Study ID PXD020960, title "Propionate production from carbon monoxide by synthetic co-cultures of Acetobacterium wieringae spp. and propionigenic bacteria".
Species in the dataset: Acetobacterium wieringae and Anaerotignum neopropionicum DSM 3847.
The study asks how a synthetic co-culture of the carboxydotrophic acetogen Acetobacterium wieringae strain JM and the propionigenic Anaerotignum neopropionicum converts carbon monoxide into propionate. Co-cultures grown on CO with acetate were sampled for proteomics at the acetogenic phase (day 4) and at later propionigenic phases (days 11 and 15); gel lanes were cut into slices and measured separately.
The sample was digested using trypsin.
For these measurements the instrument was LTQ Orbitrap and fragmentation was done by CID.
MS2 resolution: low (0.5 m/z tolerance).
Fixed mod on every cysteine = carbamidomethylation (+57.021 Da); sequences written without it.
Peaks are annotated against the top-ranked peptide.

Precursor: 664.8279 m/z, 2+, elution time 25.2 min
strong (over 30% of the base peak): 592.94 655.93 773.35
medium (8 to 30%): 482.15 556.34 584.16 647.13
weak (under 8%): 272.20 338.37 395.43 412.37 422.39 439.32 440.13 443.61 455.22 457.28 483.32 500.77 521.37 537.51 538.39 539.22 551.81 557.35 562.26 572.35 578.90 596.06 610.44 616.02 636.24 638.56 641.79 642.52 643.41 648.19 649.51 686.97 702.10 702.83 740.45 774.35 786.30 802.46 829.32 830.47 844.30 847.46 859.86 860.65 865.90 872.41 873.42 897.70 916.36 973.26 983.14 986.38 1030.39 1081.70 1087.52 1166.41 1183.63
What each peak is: y10++ 592.94; precursor-H2O++ 655.93; y6 773.35; y10-H2O++ or y10-NH3++ 584.16; b6 556.34; y4 482.15; y8 986.38; b6-H2O 538.39; y7 872.41; y5 610.44; b5-NH3 440.13; b8 847.46; b8-NH3 830.47; y3 395.43; y4 isotope 483.32; b9-H2O 916.36; y9 1087.52; b10 1081.70; y6 isotope 774.35; y7 isotope 873.42; b6 isotope 557.35
Call: GSPTNVYQSFTK (confidence 99%)
Modified residues: none; Calculated monoisotopic mass: 1327.6408 Da; Explained intensity: 72%; Backbone bonds with an ion: 9 of 11; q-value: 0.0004; Protein match: Electron transfer flavoprotein small subunit (acrB_2, A0A136WBL4); Position in protein: 221-232; Species: Anaerotignum neopropionicum; Precursor neutral mass: 1327.641 Da